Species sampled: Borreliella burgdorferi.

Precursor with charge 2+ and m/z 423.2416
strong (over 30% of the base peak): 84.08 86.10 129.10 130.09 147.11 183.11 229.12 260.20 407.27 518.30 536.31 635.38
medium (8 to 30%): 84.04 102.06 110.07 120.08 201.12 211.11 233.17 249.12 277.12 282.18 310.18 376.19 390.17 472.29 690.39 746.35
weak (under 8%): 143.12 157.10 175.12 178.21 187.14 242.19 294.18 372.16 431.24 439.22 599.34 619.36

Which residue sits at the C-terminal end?
K (lysine).

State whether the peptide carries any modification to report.
Yes, the peptide is modified: cyclisation to pyroglutamate on the N-terminus.

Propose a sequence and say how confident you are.
(pyro)-EVVEFLK, 99%

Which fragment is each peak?
a1 84.04
imm. K-NH3 84.08
imm. L/I 86.10
imm. E 102.06
imm. F 120.08
y1-H2O 129.10
y1-NH3 130.09
y1 147.11
a2 183.11
internal VE-CO 201.12
b2 211.11
internal VE 229.12
y2-H2O 242.19
internal EF-CO 249.12
y2 260.20
internal EF 277.12
a3 282.18
b3 310.18
internal VEF 376.19
y3 407.27
b4 439.22
y4-H2O 518.30
y4 536.31
y5 635.38

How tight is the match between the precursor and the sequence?
Since the calculated m/z is 423.2420, the error works out to -1.0 ppm.

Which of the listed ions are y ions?
y1, y2, y3, y4 and y5.

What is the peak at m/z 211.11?
Ion b2 is the peak at m/z 211.11: the first 2 residues (EV), charge 1+.